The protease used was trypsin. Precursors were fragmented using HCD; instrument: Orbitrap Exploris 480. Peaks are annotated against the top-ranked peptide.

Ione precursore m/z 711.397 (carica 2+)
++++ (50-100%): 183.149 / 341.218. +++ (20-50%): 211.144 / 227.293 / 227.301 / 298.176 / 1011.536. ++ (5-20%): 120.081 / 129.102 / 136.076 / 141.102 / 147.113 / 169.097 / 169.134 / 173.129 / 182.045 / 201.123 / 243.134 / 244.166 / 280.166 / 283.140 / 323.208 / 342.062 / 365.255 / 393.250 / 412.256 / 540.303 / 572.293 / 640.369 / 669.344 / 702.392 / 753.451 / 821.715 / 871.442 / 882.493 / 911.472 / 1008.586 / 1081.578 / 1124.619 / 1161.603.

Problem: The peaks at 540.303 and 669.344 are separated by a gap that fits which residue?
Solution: The separation is 129.041, consistent with glutamate (E) at residue mass 129.043.

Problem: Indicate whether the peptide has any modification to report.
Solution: Negative.

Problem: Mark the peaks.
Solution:
147.113 y1+
244.166 y2+
341.218 y3+
412.256 y4+
640.369 y6+
753.451 y7+
882.493 y8+
1011.536 y9+
1124.619 y10+
211.144 b2+
298.176 b3+
540.303 b5+
669.344 b6+
911.472 b8+
1081.578 b10+
129.102 y1-H2O+
323.208 y3-H2O+
280.166 b3-H2O+
393.250 b4-H2O+
183.149 a2+
702.392 parent-H2O++
141.102 internal AP-CO
169.097 internal AP
173.129 internal LS-CO
201.123 internal LS
243.134 internal IE

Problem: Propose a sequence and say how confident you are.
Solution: PLSIEEIEVAPPK - 0.99

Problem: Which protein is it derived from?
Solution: Alcohol dehydrogenase class-3 (ADH5, P11766), residues 19 to 31.